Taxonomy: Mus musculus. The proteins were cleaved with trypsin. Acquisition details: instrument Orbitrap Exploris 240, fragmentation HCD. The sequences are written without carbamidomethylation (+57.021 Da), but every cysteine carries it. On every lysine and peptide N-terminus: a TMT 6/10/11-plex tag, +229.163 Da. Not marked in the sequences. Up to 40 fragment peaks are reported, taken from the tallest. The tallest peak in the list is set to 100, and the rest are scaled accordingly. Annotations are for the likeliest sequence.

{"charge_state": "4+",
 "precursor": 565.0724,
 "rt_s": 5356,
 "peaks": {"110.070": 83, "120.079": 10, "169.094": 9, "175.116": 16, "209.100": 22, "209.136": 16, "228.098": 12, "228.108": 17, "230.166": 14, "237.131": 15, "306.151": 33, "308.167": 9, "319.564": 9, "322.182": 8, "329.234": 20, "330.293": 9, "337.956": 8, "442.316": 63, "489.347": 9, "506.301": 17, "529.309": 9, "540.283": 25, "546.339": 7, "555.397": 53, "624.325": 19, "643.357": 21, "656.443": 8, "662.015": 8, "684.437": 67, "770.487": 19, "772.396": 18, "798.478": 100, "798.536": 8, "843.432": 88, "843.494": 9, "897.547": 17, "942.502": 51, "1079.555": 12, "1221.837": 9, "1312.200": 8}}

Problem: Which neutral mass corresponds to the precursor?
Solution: With 1.00728 as the proton mass, (m/z − 1.00728) × 4 = 2256.260 Da.

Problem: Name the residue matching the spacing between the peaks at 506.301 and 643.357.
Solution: Here the gap is 137.056, a match for histidine (H) with its residue mass of 137.059.

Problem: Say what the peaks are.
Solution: 175.116 is y1 | 506.301 is y4 | 643.357 is y5 | 322.182 is y5++ | 772.396 is y6 | 843.432 is y7 | 942.502 is y8 | 1079.555 is y9 | 540.283 is y9++ | 624.325 is y11++ | 329.234 is b1 | 442.316 is b2 | 555.397 is b3 | 684.437 is b4 | 798.478 is b5 | 897.547 is b6 | 656.443 is a4 | 770.487 is a5 | 169.094 is int(PA) | 209.100 is int(AH) | 209.136 is int(HV-CO) | 237.131 is int(HV) | 306.151 is int(PAH) | 308.167 is int(AHV) | 110.070 is H immonium | 120.079 is F immonium | 230.166 is whole tag

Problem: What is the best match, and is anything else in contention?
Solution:
1. VLLENVLPAHVAEHFLAR: 0.99

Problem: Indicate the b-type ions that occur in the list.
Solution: b1, b2, b3, b4, b5 and b6.